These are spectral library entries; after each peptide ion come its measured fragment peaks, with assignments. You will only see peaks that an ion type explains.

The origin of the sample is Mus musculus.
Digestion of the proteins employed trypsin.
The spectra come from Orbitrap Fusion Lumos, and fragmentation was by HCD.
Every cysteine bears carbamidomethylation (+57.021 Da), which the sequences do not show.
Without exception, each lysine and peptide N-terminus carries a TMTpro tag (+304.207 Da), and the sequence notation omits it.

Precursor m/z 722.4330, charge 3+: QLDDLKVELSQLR
158.092	13% y1-17
175.119	100% y1
305.215	39% tag ion
405.279	19% a1
416.263	13% y3
433.273	83% b1
503.294	20% y4
546.356	31% b2
616.379	94% y5
661.392	91% b3
695.443	95% y9(2+)
710.936	22% b7(2+)
711.439	23% b7(2+) iso1
716.761	24% prec-17(3+)
745.418	45% y6
752.955	44% y10(2+)
753.455	65% y10(2+) iso1
775.460	43% b8(2+)
776.408	89% b4
844.490	48% y7
867.011	29% y12(2+)
867.512	41% y12(2+) iso1
889.496	13% b5
931.040	18% b11-17(2+)
931.545	28% b11-17(2+) iso1
Assignment confidence: 99%

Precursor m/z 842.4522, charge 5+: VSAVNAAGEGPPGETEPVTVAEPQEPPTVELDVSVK
169.134	7% int PV-28
187.072	7% int GE
197.129	6% int PV
201.087	7% int AE
201.124	8% int VT
214.118	7% int VN
226.119	17% int PQ
229.118	6% int VE
244.093	7% int GEG
258.109	7% int QE
278.150	7% int PPT-18
280.166	15% int PVT-18
284.124	6% int EGP
296.160	10% int PPT
298.176	8% int PVT
355.161	29% int EPQ
381.177	10% int EGPP
395.229	10% int PPTV
404.283	17% b1
451.320	100% y1
491.315	10% b2
524.272	23% int PPTVE
550.389	41% y2
562.352	45% b3
597.325	6% int PVTVAE
611.266	20% int PPGETE
637.359	7% int PPTVEL
637.420	75% y3
661.421	45% b4
736.491	15% y4
744.436	44% y11(2+)
775.464	35% b5
846.501	31% b6
851.524	15% y5
917.538	27% b7
964.603	7% y6
974.560	12% b8
1093.644	10% y7
1103.603	28% b9
1160.624	32% b10
1487.875	6% y11
Assignment confidence: 99%

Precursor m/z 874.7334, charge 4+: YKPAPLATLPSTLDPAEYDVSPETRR
169.097	5% int PA
175.119	9% y1
282.181	3% int APL
298.140	3% int PAE
305.215	5% tag ion
329.685	3% y5(2+)
373.202	3% y6(2+)
383.230	3% int PLAT
422.736	16% y7(2+)
432.268	4% y3
450.795	11% b2(2+)
468.280	7% b1
514.252	11% int PSTLD
534.840	23% b4(2+)
561.782	6% y9(2+)
576.231	7% int PAEYD
639.908	15% b6(2+)
641.337	3% y5-17
658.363	3% y5
675.427	16% b7(2+)
701.348	4% y12-18(2+)
701.836	5% y12-17(2+)
710.348	100% y12(2+)
716.945	16% b8-18(2+)
725.951	21% b8(2+)
728.370	4% y6-17
745.398	3% y6
782.493	8% b9(2+)
827.438	3% y7-17
844.466	10% y7
900.581	7% b2
966.970	14% y17(2+)
1068.673	4% b4
1214.619	3% y22(2+)
1215.124	6% y22(2+) iso1
1298.665	5% y24(2+)
1402.658	5% y12-17
1419.688	12% y12
Assignment confidence: 99%

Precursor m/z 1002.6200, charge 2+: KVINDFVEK
305.215	40% tag ion
451.320	71% y1
562.353	5% y2-18
580.361	34% y2
589.873	14% b5(2+)
663.409	8% b6(2+)
679.428	15% y3
709.524	13% a1
712.941	5% b7(2+)
737.518	100% b1
808.589	21% a2
826.500	43% y4
836.585	51% b2
921.675	5% a3
941.530	17% y5
949.669	41% b3
993.611	6% prec-18(2+)
1055.570	23% y6
1063.713	20% b4
1168.654	16% y7
1178.740	74% b5
1267.724	20% y8
1297.822	7% a6
1325.807	22% b6
1424.875	23% b7
1553.911	18% b8
Assignment confidence: 99%